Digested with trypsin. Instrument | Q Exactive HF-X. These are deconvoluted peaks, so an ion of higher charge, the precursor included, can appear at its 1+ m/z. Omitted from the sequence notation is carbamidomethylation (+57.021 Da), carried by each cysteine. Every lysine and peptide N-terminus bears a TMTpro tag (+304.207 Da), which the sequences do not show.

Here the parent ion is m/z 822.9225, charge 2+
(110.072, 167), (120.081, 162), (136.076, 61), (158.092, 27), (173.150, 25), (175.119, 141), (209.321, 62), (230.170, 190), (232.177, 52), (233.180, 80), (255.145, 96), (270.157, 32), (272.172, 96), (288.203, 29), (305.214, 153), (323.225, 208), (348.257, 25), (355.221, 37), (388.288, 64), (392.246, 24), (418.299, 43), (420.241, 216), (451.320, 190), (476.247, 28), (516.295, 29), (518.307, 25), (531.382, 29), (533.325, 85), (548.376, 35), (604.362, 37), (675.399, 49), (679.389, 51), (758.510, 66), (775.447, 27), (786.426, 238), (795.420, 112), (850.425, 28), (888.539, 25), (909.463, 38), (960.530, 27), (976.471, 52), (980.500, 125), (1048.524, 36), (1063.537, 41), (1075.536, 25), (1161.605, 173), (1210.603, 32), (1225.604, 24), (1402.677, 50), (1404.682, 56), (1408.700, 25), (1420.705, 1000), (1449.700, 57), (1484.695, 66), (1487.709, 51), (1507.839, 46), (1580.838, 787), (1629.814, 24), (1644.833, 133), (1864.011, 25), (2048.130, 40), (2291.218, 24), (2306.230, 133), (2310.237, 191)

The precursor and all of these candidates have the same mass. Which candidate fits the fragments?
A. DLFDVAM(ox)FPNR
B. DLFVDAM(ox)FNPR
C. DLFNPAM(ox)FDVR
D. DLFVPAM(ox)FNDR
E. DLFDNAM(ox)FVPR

E = DLFDNAM(ox)FVPR.

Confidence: high
Ion assignments:
y7-CH4SO	786.426
b1	420.241
y10-CH4SO	1161.605
imm(F)	120.081
intact tag	305.214
y1	175.119
prec	1644.833
b6	980.500
b4	795.420
y2-NH3	255.145
y2	272.172
b2	533.325
b7-CH4SO	1063.537
b5	909.463
y9-CH4SO	1048.524
b8-CH4SO	1210.603
y7	850.425
y1-NH3	158.092
y4	518.307
y10	1225.604
a1	392.246